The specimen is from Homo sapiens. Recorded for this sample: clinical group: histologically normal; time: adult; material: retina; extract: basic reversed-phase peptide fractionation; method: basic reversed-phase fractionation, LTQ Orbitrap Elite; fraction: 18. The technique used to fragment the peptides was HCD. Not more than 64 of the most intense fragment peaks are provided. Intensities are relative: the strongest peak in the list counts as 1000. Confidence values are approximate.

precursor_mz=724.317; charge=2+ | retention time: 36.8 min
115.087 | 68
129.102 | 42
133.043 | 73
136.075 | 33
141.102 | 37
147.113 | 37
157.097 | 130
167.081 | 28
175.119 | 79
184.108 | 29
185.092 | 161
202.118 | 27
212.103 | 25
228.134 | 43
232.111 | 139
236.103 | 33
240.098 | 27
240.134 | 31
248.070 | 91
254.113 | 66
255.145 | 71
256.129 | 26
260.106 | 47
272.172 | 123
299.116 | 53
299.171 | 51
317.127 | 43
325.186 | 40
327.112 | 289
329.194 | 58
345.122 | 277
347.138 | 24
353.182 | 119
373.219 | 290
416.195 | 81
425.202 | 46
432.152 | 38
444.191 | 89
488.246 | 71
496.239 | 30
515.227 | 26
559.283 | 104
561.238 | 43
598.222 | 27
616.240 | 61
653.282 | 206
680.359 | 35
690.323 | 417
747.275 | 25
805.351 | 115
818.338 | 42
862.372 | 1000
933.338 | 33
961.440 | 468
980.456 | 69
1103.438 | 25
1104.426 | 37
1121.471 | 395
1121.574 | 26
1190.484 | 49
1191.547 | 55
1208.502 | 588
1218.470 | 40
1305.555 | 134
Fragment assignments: {"115.087": "a2", "129.102": "int VG-28", "133.043": "imm(C(cam))", "157.097": "int VG", "167.081": "int PS-18", "175.119": "y1", "185.092": "int PS", "232.111": "int C(+57.02)V-28", "240.134": "b3", "248.070": "int SC(+57.02)", "255.145": "y2-17", "256.129": "int APS", "260.106": "int C(+57.02)V", "272.172": "y2", "317.127": "int C(+57.02)VG", "327.112": "int PSC(+57.02)-18", "345.122": "int PSC(+57.02)", "347.138": "int SC(+57.02)V", "373.219": "y3", "432.152": "int C(+57.02)VGD", "444.191": "int PSC(+57.02)V", "488.246": "y4", "559.283": "y5", "561.238": "y10^2", "616.240": "int PSC(+57.02)VGD", "653.282": "y12^2", "690.323": "y6", "805.351": "y7", "862.372": "y8", "961.440": "y9", "1121.471": "y10", "1190.484": "y11-18", "1208.502": "y11", "1305.555": "y12"}
Possible identities:
- AAPSC(+57.02)VGDMADTPR [99%]
Modified residues: carbamidomethylation on C5 | Bonds covered: 12 of 13 | Species: Homo sapiens | Precursor neutral mass: 1446.619 Da | Residues whose order the peaks leave open: none